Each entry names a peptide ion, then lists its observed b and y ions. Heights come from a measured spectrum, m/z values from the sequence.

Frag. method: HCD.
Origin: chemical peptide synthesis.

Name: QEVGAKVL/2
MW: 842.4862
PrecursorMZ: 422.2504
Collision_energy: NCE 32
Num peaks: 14
132.102 63 y1
231.170 38 y2
258.108 41 b2
293.700 15 y6^2
307.169 5 b6^2
356.703 17 b7^2
357.177 11 b3
359.265 51 y3
430.302 15 y4
487.324 100 y5
586.392 32 y6
613.330 4 b6
712.399 7 b7
715.435 6 y7

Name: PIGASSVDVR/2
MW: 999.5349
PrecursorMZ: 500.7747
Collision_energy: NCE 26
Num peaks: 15
175.119 2 y1
211.144 21 b2
268.166 7 b3
274.187 37 y2
339.203 7 b4
389.214 1 y3
426.235 2 b5
452.248 2 y9^2
488.283 1 y4
575.315 5 y5
662.347 14 y6
727.362 14 b8
733.384 6 y7
790.405 100 y8
903.489 16 y9

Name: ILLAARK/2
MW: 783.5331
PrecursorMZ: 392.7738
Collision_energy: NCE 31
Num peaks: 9
147.113 2 y1
227.175 26 b2
279.690 7 y5^2
336.232 6 y6^2
340.259 1 b3
374.251 7 y3
445.288 36 y4
558.372 100 y5
671.456 28 y6

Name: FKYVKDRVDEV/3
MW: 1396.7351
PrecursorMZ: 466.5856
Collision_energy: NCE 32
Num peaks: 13
118.086 100 y1
276.171 72 b2
430.727 28 y7^2
439.234 51 b3
561.793 49 y9^2
576.314 79 b9^2
617.325 37 y5
625.841 55 y10^2
640.835 45 b10^2
732.352 65 y6
860.447 98 y7
959.516 33 y8
1122.579 21 y9

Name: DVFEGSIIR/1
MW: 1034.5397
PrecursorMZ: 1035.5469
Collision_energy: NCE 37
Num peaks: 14
175.119 100 y1
215.103 54 b2
288.203 19 y2
362.171 43 b3
401.287 10 y3
488.319 6 y4
491.214 21 b4
545.341 93 y5
548.235 18 b5
635.267 20 b6
674.383 9 y6
748.351 1 b7
821.452 9 y7
920.520 87 y8

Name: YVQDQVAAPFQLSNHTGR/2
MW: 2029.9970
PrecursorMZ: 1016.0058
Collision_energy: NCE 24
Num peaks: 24
232.140 10 y2
333.188 10 y3
391.198 10 b3
470.247 5 y4
506.225 10 b4
584.290 5 y5
634.283 14 b5
671.322 10 y6
733.352 24 b6
763.397 14 y14^2
784.406 14 y7
804.389 14 b7
820.911 5 y15^2
875.426 24 b8
884.940 10 y16^2
912.465 10 y8
1059.533 5 y9
1156.586 100 y10
1227.623 38 y11
1298.660 67 y12
1397.728 14 y13
1525.787 5 y14
1640.814 5 y15
1698.823 5 b15

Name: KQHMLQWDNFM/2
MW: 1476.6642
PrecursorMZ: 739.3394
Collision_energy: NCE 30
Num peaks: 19
150.058 27 y1
257.161 12 b2
297.127 61 y2
383.705 8 b6^2
394.220 18 b3
411.170 8 y3
476.745 13 b7^2
525.260 32 b4
526.197 4 y4
534.258 51 b8^2
591.280 100 b9^2
638.344 53 b5
664.814 64 b10^2
712.276 13 y5
766.403 55 b6
840.334 6 y6
952.482 29 b7
1067.509 31 b8
1181.552 39 b9

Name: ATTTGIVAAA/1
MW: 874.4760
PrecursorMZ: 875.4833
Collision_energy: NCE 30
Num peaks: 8
161.092 14 y2
173.092 20 b2
331.198 18 y4
432.209 75 b5
545.293 100 b6
644.361 49 b7
715.398 37 b8
786.436 15 b9